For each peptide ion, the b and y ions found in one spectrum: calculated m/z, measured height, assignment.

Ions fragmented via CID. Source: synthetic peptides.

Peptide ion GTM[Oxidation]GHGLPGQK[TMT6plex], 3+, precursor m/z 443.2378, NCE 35
824.372=20 <b9>
670.298=320 <b7>
658.409=30 <y4>
635.842=10 <y10++>
585.319=140 <y9++>
561.356=80 <y3>
511.801=50 <y8++>
504.334=70 <y2>
500.192=10 <b5>
483.290=10 <y7++>
476.719=140 <b10++>
414.761=30 <y6++>
412.690=70 <b9++>
386.250=30 <y5++>
384.179=70 <b8++>
376.276=220 <y1>
335.652=10 <b7++>
329.708=999 <y4++>
252.671=40 <y2++>

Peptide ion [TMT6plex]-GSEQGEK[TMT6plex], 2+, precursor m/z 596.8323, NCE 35
906.473=290 <y6>
819.441=270 <y5>
817.389=889 <b6>
690.398=769 <y4>
688.346=160 <b5>
631.325=370 <b4>
562.340=649 <y3>
505.318=160 <y2>
503.266=999 <b3>
453.740=20 <y6++>
410.224=10 <y5++>
376.276=919 <y1>
374.224=220 <b2>
287.192=160 <b1>

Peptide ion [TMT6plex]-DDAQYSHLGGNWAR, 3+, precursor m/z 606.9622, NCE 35
997.496=40 <y9>
910.464=190 <y8>
909.415=250 <b6>
822.383=200 <b5>
787.365=60 <b12++>
773.405=480 <y7>
737.845=20 <y13++>
694.326=60 <b11++>
680.331=200 <y12++>
660.321=999 <y6>
659.320=210 <b4>
637.304=20 <b10++>
603.300=20 <y5>
580.283=500 <b8++>
546.278=20 <y4>
531.261=50 <b3>
523.741=509 <b7++>
499.252=60 <y9++>
460.224=140 <b2>
455.736=210 <y8++>
432.235=20 <y3>
345.197=20 <b1>
175.119=10 <y1>

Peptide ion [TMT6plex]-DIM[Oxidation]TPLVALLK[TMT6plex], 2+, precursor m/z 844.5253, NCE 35
1343.853=110 <y10>
1312.775=230 <b10>
1230.769=200 <y9>
1199.691=240 <b9>
1086.607=220 <b8>
1083.734=320 <y8>
1015.570=270 <b7>
982.686=999 <y7>
916.501=150 <b6>
885.633=50 <y6>
803.417=539 <b5>
772.549=200 <y5>
706.364=400 <b4>
673.481=549 <y4>
672.430=50 <y10++>
615.888=30 <y9++>
605.317=200 <b3>
602.444=350 <y3>
542.371=40 <y8++>
491.847=20 <y7++>
489.360=330 <y2>
458.281=370 <b2>
386.778=20 <y5++>
376.276=569 <y1>
345.197=370 <b1>